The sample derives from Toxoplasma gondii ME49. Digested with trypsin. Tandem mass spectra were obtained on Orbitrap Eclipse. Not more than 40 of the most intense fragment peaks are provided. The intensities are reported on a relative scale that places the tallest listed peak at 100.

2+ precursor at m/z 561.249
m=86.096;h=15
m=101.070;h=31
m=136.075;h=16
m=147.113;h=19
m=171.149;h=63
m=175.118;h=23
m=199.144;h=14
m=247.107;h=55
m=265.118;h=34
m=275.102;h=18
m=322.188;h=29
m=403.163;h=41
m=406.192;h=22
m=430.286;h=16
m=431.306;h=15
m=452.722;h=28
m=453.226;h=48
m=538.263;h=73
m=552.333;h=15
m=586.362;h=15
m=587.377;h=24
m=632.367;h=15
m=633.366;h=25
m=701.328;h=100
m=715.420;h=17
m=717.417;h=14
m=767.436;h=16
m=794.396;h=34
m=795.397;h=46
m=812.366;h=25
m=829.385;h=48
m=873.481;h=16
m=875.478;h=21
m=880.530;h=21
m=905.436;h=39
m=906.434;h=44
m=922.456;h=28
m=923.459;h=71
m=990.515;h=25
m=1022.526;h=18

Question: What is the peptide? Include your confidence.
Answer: EYQYSEFR [high, 99%]

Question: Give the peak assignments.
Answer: 101.07 -> Imm-Q | 136.08 -> Imm-Y | 175.12 -> y1 | 265.12 -> a2 | 275.10 -> b2-H2O | 322.19 -> y2 | 403.16 -> b3-H2O | 406.19 -> y6-H2O++ | 538.26 -> y4 | 701.33 -> y5 | 812.37 -> y6-NH3 | 829.39 -> y6

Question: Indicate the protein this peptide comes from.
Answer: Aminopeptidase n, putative (TGME49_224460, S8EU57), residues 323 to 330.

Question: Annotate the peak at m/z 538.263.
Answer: For m/z 538.263, the assignment is y4: the last 4 residues (SEFR), charge 1+.

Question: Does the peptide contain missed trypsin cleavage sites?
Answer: No.

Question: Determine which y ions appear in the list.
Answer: y1, y2, y4, y5 and y6.